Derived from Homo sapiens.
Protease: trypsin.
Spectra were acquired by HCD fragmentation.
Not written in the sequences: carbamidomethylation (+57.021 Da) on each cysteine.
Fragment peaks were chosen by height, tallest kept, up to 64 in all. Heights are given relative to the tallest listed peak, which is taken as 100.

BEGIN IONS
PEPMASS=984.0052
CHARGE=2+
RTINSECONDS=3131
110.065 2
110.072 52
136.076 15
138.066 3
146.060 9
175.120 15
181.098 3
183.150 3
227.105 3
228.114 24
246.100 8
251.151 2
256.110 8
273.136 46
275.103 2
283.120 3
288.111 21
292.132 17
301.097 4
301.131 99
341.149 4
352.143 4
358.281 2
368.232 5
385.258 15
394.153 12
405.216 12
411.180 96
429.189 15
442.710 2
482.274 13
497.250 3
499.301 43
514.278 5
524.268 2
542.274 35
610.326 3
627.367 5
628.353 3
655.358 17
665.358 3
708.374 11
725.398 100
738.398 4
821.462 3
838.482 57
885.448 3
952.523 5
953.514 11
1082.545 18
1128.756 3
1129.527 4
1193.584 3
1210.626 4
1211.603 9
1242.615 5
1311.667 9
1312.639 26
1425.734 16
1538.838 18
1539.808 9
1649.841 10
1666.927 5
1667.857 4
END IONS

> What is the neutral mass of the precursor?
1965.996 Da; that is (m/z − 1.00728) times 2.

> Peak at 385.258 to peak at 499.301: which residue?
For a gap of 114.043, the match is asparagine (N), with residue mass 114.043.

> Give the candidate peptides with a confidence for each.
1. HYQLLTEEN(+0.98)IPENPLR 0.99

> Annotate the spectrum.
110.07: immonium H | 136.08: immonium Y | 175.12: y1 | 227.11: internal-PE | 273.14: a2 | 283.12: b2-H2O | 292.13: internal-YQ | 301.13: b2 | 341.15: internal-PEN | 368.23: y3-NH3 | 385.26: y3 | 405.22: internal-YQL | 411.18: b3-H2O | 429.19: b3 | 482.27: y4-NH3 | 499.30: y4 | 514.28: a4 | 524.27: b4-H2O | 542.27: b4 | 610.33: y5-H2O | 627.37: a5 | 628.35: y5 | 655.36: b5 | 708.37: y6-NH3 | 725.40: y6 | 738.40: b6-H2O | 821.46: y7-NH3 | 838.48: y7 | 885.45: b7 | 953.51: y8 | 1082.55: y9 | 1129.53: b9 | 1193.58: y10-H2O | 1211.60: y10 | 1242.62: b10 | 1312.64: y11 | 1425.73: y12 | 1649.84: y14-NH3